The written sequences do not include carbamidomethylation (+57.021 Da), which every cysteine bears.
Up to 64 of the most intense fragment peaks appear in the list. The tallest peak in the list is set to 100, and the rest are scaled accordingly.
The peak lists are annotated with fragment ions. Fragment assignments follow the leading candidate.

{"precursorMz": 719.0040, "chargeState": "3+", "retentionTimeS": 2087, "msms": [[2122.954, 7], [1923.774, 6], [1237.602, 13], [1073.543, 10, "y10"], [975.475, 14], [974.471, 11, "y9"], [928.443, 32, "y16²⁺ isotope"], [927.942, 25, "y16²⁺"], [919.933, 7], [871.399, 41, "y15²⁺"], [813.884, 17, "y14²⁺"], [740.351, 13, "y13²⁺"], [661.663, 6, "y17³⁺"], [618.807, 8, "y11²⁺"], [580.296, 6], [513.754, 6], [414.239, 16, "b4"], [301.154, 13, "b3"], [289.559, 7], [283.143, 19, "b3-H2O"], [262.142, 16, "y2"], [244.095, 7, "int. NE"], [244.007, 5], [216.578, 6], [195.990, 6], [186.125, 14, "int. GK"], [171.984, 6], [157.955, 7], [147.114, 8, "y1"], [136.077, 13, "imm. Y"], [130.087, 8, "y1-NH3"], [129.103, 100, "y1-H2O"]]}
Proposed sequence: DGKIDFNEYVGDRGAQQDK
Assignment confidence: 0.99
PTMs: none
Formula: C91H139N27O34
Monoisotopic mass: 2153.9978 Da
Error: -3.5 ppm
Intensity explained: 80%
Cleavages seen: 10 of 18
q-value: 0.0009
From protein: Reticulocalbin-3 (LOC113501104, A0A7E5WB83)
Measured neutral mass: 2153.990 Da

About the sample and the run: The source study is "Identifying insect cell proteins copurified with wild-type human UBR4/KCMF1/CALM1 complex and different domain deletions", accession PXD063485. Derived from Trichoplusia ni. Experimental condition: strain: High Five cells; material: purified recombinant human UBR4/KCMF1/CALM1 complex with copurified insect proteins; extract: HisTrap affinity and size-exclusion purification. Digest: trypsin. The instrument in this experiment was Orbitrap Exploris 480; ions were fragmented by HCD.